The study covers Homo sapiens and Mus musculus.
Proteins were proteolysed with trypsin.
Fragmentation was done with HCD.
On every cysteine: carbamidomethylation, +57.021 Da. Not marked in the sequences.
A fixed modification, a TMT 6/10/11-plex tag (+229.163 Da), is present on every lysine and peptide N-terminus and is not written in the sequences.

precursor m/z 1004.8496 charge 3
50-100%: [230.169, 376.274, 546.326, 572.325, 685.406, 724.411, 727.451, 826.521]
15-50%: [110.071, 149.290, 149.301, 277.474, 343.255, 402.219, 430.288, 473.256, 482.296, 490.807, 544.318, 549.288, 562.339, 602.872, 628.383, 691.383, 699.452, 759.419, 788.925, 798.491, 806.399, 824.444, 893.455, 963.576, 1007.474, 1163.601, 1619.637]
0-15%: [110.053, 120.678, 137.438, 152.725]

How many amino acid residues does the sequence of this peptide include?
24 residues in total.

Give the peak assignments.
y1 +K at 376.27; y3 +GE at 562.34; y4 +E at 691.38; y5 +D at 806.40; y6 +S at 893.46; y7 +N at 1007.47; b1 +L at 343.26; b2 +S at 430.29; b4 +PT at 628.38; b5 +V at 727.45; b6 +V at 826.52; b7 +H at 963.58; b7 2+ at 482.30; b8 2+ +Q at 546.33; b9 2+ +L at 602.87; b11 2+ +QD at 724.41; b12 2+ +E at 788.93; b13 2+ +A at 824.44; y3-H2O at 544.32; immonium H at 110.07; whole tag at 230.17

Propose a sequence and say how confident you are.
LSPTVVHQLQDEAAMGVNSDEGEK
Estimated confidence: very strong

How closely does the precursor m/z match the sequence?
Calculated m/z: 1004.8498; error: -0.2 ppm.